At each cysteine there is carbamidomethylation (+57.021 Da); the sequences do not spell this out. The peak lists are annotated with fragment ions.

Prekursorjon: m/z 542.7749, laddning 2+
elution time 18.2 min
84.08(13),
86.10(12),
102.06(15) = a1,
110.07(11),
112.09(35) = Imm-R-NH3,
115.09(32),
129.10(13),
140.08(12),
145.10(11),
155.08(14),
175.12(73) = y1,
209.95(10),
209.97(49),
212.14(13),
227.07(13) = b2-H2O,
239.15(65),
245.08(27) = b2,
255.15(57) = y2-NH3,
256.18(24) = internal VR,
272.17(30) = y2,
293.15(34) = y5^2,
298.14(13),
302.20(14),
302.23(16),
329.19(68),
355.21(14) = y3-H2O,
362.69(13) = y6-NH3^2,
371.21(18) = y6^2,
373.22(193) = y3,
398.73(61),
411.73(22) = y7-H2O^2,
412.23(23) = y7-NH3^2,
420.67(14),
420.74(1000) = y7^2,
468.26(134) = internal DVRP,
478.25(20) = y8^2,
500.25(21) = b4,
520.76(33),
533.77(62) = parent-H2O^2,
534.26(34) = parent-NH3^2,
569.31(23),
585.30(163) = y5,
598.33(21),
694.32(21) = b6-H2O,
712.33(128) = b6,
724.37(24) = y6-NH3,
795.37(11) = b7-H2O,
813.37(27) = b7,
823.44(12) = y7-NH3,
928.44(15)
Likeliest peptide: EDVRPDTPR, probability 0.99
Chemical formula: C44H73N15O17
Calculated monoisotopic mass: 1083.5309 Da
Mass error: +4.0 ppm
Intensity explained: 81%
Order taken from the database: P5-D6

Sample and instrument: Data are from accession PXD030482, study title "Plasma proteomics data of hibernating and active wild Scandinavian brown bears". Species sampled: Ursus arctos arctos. The sample: material: blood plasma (EDTA); extract: 50K MWCO filter permeate. Proteins were cut into peptides with trypsin. Peptides were fragmented with HCD and the spectra were recorded on Q Exactive HF.